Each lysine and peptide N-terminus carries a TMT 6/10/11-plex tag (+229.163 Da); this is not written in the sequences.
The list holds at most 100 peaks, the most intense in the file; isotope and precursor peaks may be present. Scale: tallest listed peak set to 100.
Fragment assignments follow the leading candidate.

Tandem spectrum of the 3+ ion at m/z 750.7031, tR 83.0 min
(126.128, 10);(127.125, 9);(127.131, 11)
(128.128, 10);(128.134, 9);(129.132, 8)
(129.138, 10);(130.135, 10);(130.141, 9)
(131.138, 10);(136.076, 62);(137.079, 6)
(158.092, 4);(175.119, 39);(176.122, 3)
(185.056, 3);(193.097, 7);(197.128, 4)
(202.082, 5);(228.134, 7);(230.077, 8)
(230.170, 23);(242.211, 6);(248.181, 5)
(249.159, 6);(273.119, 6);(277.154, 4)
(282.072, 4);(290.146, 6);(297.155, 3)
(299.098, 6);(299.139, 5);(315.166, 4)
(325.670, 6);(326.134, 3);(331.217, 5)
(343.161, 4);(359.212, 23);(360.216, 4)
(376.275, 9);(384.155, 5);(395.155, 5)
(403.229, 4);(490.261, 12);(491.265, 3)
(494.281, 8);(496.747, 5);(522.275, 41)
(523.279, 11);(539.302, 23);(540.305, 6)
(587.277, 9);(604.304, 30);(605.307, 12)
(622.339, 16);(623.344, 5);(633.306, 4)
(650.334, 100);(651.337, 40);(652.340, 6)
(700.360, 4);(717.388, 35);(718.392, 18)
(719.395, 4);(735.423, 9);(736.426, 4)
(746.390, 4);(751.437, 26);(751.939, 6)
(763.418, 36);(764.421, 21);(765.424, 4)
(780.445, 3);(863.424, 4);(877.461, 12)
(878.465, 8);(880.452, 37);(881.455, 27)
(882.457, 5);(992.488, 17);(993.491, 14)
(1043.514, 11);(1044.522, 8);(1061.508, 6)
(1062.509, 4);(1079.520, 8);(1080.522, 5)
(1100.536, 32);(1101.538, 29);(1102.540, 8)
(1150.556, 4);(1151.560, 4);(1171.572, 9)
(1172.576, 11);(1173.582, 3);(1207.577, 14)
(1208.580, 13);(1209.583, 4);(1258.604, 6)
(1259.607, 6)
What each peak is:
175.119 y1+
290.146 y2+
403.229 y3+
490.261 y4+
604.304 y5+
717.388 y6+
880.452 y7+
1043.514 y8+
1100.536 y9+
1171.572 y10+
1258.604 y11+
359.212 b1+
522.275 b2+
650.334 b3+
763.418 b4+
877.461 b5+
992.488 b6+
1079.520 b7+
1150.556 b8+
1207.577 b9+
158.092 y1-NH3+
273.119 y2-NH3+
587.277 y5-NH3+
700.360 y6-NH3+
863.424 y7-NH3+
633.306 b3-NH3+
746.390 b4-NH3+
1061.508 b7-H2O+
331.217 a1+
494.281 a2+
622.339 a3+
735.423 a4+
202.082 int(NS)
228.134 int(LN)
230.077 int(ND)
249.159 int(YL-CO)
277.154 int(YL)
297.155 int(LNS-H2O)
315.166 int(LNS)
343.161 int(LND)
384.155 int(GYY)
136.076 imm(Y)
230.170 tag ion
126.128 reporter ion
127.125 reporter ion
127.131 reporter ion
128.128 reporter ion
128.134 reporter ion
129.132 reporter ion
129.138 reporter ion
130.135 reporter ion
130.141 reporter ion
131.138 reporter ion
137.079 imm(Y) 13C
176.122 y1+ 13C
360.216 b1+ 13C
491.265 y4+ 13C
523.279 b2+ 13C
605.307 y5+ 13C
623.344 a3+ 13C
651.337 b3+ 13C
652.340 b3+ 13C2
718.392 y6+ 13C
719.395 y6+ 13C2
736.426 a4+ 13C
764.421 b4+ 13C
765.424 b4+ 13C2
878.465 b5+ 13C
881.455 y7+ 13C
882.457 y7+ 13C2
993.491 b6+ 13C
1044.522 y8+ 13C
1062.509 b7-H2O+ 13C
1080.522 b7+ 13C
1101.538 y9+ 13C
1102.540 y9+ 13C2
1151.560 b8+ 13C
1172.576 y10+ 13C
1173.582 y10+ 13C2
1208.580 b9+ 13C
1209.583 b9+ 13C2
1259.607 y11+ 13C
Match: EYQLNDSAGYYLNSLDR - near certain, 99%
Modified residues: only the fixed ones | Calculated monoisotopic mass: 2249.0803 Da | Precursor error: +3.2 ppm | Matched intensity: 89% | Bond coverage: 16 of 16 | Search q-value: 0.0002 | Organism: Drosophila melanogaster | Neutral mass: 2249.087 Da | Order taken from the database: none

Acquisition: The sample under study is from Drosophila melanogaster. Recorded for this sample: run type: fraction series; strain: w1118; material: thorax (skeletal muscle), male; mixed conditions: age 1 week and 8 weeks; fraction: 10. Protease for the digest: trypsin. These are HCD spectra acquired on Orbitrap Fusion.